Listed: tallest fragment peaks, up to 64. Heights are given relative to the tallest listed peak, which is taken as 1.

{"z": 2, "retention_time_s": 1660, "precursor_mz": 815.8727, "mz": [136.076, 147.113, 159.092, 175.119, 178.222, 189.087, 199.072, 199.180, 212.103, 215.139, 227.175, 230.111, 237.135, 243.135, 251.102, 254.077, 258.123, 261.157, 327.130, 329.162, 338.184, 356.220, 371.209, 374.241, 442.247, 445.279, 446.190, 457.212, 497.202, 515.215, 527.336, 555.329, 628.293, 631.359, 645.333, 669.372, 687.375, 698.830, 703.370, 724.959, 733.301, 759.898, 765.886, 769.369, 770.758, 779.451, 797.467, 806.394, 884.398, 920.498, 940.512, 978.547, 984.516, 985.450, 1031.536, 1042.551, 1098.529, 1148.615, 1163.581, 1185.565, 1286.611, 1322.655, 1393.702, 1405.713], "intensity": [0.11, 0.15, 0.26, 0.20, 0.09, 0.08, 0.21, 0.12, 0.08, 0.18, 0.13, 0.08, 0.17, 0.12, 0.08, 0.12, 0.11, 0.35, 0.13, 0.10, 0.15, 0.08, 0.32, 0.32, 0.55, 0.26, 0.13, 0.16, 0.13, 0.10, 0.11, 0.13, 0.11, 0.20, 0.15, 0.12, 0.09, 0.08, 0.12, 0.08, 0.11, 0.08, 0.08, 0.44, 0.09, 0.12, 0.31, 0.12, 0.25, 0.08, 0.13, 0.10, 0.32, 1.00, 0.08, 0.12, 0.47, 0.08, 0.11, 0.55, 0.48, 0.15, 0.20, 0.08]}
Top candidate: DTQTSITDSC(pam)AVYR
Confidence in the match: likely
Other contenders: none
Observed mass: 1629.731 Da
Matched peaks:
ion	m/z
immonium Y	136.076
y1	175.119
a2	189.087
b2-18	199.072
b3-18	327.130
y2	338.184
b4	446.190
b5-18	515.215
b6-18	628.293
y12-18^2	698.830
y6	769.369
y7	884.398
y8	985.450
y9	1098.529
y10	1185.565
y11	1286.611

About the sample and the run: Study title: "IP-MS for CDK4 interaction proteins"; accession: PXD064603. The sample was prepared from Homo sapiens. The sample: strain: HEK-293T; material: cells; genotype: Flag-CDK4 overexpression; treatment: anti-Flag immunoprecipitation; time: 48 h after transfection; extract: Flag M2-agarose pull-down, SDS-PAGE. Cleaved with trypsin. Measured on Orbitrap Fusion Lumos (HCD).